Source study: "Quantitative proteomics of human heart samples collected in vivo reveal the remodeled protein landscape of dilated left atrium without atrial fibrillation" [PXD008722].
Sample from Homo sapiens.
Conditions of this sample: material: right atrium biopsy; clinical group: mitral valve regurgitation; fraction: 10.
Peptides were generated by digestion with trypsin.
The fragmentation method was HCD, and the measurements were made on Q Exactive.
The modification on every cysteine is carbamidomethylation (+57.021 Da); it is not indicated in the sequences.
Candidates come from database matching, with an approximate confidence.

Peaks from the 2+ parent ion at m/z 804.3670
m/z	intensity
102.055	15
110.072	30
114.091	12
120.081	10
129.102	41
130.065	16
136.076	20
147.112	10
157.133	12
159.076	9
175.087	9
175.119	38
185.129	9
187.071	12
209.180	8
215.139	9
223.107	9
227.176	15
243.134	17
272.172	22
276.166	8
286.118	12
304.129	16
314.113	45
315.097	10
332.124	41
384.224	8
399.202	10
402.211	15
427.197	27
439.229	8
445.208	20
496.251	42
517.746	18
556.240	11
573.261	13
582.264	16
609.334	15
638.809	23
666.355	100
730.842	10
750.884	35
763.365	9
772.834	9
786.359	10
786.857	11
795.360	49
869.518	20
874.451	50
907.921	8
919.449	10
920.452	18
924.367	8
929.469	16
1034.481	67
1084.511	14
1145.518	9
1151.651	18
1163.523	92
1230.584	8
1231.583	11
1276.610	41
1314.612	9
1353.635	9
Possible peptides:
- EW[+15.9949]IECAHGIGYTR, probability 75%
Precursor neutral mass: 1606.719 Da
Interpreted peaks: y_6 666.355 | y_10 1163.523 | y_9 1034.481 | y_8 874.451 | precursor-H2O 2+ 795.360 | b_2-H2O 314.113 | y_4 496.251 | b_2 332.124 | y_11 1276.610 | y_1 175.119 | immonium H 110.072 | b_3-H2O 427.197 | y_11 2+ 638.809 | immonium Y 136.076 | b_3 445.208 | y_9 2+ 517.746 | int(IE) 243.134 | a_2 304.129 | y_10 2+ 582.264 | a_1 102.055 | y_7 2+ 402.211 | y_5 609.334 | y_10-H2O 2+ 573.261 | b_4-H2O 556.240 | y_12-H2O 2+ 730.842 | int(IE-CO) 215.139 | y_10-H2O 1145.518 | y_3 439.229 | b_7-H2O 924.367 | y_2 276.166